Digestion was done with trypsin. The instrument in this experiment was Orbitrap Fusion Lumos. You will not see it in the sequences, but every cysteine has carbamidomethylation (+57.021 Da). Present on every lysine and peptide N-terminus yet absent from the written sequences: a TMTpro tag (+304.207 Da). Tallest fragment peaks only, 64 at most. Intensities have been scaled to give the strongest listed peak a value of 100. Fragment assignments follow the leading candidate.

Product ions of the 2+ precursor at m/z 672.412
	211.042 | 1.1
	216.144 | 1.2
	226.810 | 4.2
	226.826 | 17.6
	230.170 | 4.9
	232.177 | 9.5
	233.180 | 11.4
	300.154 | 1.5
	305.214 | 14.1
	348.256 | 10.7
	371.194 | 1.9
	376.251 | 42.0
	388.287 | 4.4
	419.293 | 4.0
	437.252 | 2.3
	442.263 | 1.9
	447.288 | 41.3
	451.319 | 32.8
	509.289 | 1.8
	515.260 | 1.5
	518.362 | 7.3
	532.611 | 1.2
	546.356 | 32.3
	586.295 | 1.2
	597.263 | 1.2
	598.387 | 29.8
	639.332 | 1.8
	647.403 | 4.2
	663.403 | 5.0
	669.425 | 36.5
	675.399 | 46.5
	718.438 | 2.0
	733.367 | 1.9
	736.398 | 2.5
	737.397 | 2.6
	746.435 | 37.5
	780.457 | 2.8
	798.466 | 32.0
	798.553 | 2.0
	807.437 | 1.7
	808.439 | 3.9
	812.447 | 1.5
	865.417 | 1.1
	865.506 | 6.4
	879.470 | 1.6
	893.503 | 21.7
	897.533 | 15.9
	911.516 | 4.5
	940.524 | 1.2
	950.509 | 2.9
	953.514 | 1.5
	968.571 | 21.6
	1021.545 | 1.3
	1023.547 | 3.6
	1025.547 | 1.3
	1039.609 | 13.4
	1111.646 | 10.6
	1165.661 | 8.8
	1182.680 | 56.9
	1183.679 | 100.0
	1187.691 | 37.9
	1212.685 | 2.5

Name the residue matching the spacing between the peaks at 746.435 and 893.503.
It works out to 147.068, which fits phenylalanine (F) (residue mass 147.068).

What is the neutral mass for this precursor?
1342.809 Da; that is (m/z − 1.00728) times 2.

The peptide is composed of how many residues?
It contains 7 residues.

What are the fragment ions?
300.154: internal AVE
305.214: intact tag
348.256: a1
371.194: internal AVEA
376.251: b1
419.293: a2
447.288: b2
451.319: y1
518.362: a3
546.356: b3
598.387: y2
647.403: a4
663.403: precursor-H2O^2+
669.425: y3
675.399: b4
718.438: a5
746.435: b5
780.457: y4-H2O
798.466: y4
865.506: a6
893.503: b6
897.533: y5
968.571: y6

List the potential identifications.
  AAVEAFK (firm, 99%)